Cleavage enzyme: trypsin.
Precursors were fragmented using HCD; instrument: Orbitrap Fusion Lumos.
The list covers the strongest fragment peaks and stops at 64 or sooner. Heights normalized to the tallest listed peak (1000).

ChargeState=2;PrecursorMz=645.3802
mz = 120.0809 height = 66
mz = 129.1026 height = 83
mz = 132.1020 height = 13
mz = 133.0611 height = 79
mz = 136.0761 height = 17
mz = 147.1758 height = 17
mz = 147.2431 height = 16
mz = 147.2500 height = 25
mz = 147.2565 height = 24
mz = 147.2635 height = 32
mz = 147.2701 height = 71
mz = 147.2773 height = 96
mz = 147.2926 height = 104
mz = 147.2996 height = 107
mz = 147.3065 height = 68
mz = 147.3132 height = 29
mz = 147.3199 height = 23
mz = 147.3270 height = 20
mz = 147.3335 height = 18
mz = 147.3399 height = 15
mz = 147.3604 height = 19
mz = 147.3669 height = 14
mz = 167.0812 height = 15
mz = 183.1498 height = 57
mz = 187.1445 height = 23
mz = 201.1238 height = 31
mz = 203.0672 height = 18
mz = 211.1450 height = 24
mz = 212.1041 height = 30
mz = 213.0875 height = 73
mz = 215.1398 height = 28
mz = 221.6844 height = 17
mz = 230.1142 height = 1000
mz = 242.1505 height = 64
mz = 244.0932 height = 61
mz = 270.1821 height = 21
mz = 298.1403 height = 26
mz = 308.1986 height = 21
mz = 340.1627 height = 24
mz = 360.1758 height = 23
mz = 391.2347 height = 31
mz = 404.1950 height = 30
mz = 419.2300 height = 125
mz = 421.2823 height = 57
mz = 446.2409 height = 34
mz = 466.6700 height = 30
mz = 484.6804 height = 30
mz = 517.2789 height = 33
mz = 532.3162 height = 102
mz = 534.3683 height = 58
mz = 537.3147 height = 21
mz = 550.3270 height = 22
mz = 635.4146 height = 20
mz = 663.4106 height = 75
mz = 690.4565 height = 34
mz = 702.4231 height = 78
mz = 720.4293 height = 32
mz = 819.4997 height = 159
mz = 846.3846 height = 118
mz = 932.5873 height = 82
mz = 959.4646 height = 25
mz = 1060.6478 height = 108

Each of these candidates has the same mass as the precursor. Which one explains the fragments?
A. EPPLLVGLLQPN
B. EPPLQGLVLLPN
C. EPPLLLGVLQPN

Answer: C, EPPLLLGVLQPN. Matching the b and y ions to the spectrum gives 6 for A, 3 for B and 8 for C.

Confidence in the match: 99%
Fragment matches:
| m/z | ion |
|---|---|
| 133.0611 | y1 |
| 183.1498 | internal PL-CO |
| 211.1450 | internal PL |
| 212.1041 | y2-H2O |
| 213.0875 | y2-NH3 |
| 230.1142 | y2 |
| 242.1505 | internal LQ |
| 270.1821 | internal LGV |
| 308.1986 | internal PPL |
| 340.1627 | y3-H2O |
| 419.2300 | b4-H2O |
| 421.2823 | internal PPLL |
| 532.3162 | b5-H2O |
| 534.3683 | internal PPLLL |
| 550.3270 | b5 |
| 635.4146 | a6 |
| 663.4106 | b6 |
| 702.4231 | b7-H2O |
| 720.4293 | b7 |
| 819.4997 | b8 |
| 932.5873 | b9 |
| 1060.6478 | b10 |